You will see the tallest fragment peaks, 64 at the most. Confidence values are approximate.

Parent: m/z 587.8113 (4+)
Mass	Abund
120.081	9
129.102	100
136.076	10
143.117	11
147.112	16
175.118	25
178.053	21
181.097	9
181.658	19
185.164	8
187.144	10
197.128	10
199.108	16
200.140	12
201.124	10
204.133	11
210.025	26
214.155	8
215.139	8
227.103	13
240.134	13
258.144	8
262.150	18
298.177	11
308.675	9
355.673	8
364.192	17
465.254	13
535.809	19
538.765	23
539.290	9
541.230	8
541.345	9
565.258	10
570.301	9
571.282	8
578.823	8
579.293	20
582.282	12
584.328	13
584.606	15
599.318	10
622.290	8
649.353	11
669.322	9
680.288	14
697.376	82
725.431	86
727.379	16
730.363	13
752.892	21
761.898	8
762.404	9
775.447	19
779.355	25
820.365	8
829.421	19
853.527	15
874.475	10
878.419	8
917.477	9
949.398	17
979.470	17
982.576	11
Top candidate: [Carbamidomethyl]-VKDAQQVEPEGQEKPSPAVVR
Match confidence: very low
Next best: VKD[Carbamidomethyl]AQQVEPEGQEKPSPAVVR (very low); VK[Carbamidomethyl]DAQQVEPEGQEKPSPAVVR (very low)
Neutral mass: 2347.216 Da
Marked peaks, assuming the first: 129.102 [a1], 175.118 [y1], 199.108 [int EP-28], 227.103 [int EP], 240.134 [int EK-18], 258.144 [int EK], 355.673 [b6-17^2+], 364.192 [b6^2+], 465.254 [y13^3+], 541.230 [int PEGQE], 541.345 [y5], 582.282 [b5-17], 584.328 [y11^2+], 599.318 [b5], 669.322 [int PEGQEK], 697.376 [y13^2+], 725.431 [y7], 727.379 [b6], 752.892 [y14-18^2+], 761.898 [y14^2+], 762.404 [y14^2+ 13C], 853.527 [y8], 982.576 [y9]

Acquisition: The sample is from Mus musculus. Recorded for this sample: material: keratinocytes; genotype: Cre-inducible TurboID-MAP3K1 transgenic. The peptides result from digestion with trypsin. Instrument: Orbitrap Eclipse; fragmentation: HCD.